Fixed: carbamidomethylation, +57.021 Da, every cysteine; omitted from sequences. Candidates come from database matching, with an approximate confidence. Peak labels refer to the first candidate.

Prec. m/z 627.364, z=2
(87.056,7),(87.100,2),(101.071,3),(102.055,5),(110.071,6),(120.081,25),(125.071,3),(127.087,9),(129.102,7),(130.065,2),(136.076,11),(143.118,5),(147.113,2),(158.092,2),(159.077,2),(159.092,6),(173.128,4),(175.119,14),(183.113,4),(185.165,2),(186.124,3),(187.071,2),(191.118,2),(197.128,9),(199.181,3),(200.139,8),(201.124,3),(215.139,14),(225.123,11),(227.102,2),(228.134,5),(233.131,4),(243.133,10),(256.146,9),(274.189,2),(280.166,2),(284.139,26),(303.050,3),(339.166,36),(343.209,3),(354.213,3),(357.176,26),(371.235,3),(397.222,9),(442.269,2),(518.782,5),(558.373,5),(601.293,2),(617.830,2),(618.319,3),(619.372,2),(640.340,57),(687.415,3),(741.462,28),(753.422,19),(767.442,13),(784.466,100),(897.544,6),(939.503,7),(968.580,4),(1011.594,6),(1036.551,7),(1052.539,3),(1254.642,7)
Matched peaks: 87.056: immonium N; 102.055: a1; 158.092: y1-NH3; 175.119: y1; 200.139: internal-LN-CO; 215.139: a2; 225.123: b2-H2O; 227.102: internal-PE; 228.134: internal-LN; 243.133: b2; 274.189: y2; 339.166: b3-H2O; 357.176: b3; 558.373: y4; 687.415: y5; 767.442: y6-NH3; 784.466: y6; 897.544: y7; 1011.594: y8
Match: ELNLPELK[+43.0058]VR
Est. probability: 90%
Chemical formula: C55H96N16O17
Matched intensity: 46%
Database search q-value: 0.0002
Organism: Pseudomonas aeruginosa
Residues whose order the peaks leave open: E1-L2, L7-K8

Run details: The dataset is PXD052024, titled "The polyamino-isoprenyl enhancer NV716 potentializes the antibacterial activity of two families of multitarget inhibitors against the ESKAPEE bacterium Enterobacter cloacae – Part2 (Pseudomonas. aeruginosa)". The sample analysed here came from Pseudomonas aeruginosa BWHPSA046. Digest: trypsin. The instrument used was Q Exactive Plus. The software merged each recognised isotope cluster into one peak at charge 1.